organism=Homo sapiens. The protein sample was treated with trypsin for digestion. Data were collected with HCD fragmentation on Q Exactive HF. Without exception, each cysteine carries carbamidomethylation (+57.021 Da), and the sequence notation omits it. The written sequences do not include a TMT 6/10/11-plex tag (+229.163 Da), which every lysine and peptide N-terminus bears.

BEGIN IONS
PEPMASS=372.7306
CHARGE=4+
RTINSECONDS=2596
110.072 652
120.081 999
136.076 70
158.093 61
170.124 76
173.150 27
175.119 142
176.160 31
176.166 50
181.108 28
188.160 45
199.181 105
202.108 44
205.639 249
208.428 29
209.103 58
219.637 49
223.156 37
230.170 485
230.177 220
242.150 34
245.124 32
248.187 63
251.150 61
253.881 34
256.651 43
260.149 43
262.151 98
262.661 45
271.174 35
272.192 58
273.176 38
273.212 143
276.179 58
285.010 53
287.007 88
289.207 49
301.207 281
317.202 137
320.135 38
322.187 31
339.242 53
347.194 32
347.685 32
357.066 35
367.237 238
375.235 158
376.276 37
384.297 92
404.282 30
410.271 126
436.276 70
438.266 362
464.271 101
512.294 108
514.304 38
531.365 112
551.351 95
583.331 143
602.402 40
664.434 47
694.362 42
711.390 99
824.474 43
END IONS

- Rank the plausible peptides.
  AHLLLQAHLSR, probability 0.99

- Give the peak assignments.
  110.072 -> imm(H), 230.170 -> intact tag, 438.266 -> b2, 301.207 -> b1, 375.235 -> y3, 583.331 -> y5, 273.212 -> a1, 175.119 -> y1, 410.271 -> a2, 512.294 -> y4, 711.390 -> y6, 262.151 -> y2, 551.351 -> b3, 158.093 -> y1-17, 251.150 -> int HL, 209.103 -> int AH, 276.179 -> b3(2+), 219.637 -> b2(2+), 664.434 -> b4, 824.474 -> y7, 256.651 -> y4(2+), 694.362 -> y6-17, 223.156 -> int HL-28, 242.150 -> int LQ, 347.194 -> y6-18(2+), 347.685 -> y6-17(2+), 245.124 -> y2-17, 322.187 -> int AHL, 181.108 -> int AH-28

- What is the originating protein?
  Activating signal cointegrator 1 complex subunit 3 (ASCC3, Q8N3C0), residues 1891 to 1901.

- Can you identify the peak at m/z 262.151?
  m/z 262.151 is due to y2, that is, the last 2 residues (SR), charge 1+.

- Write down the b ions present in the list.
  b1, b2, b3 and b4.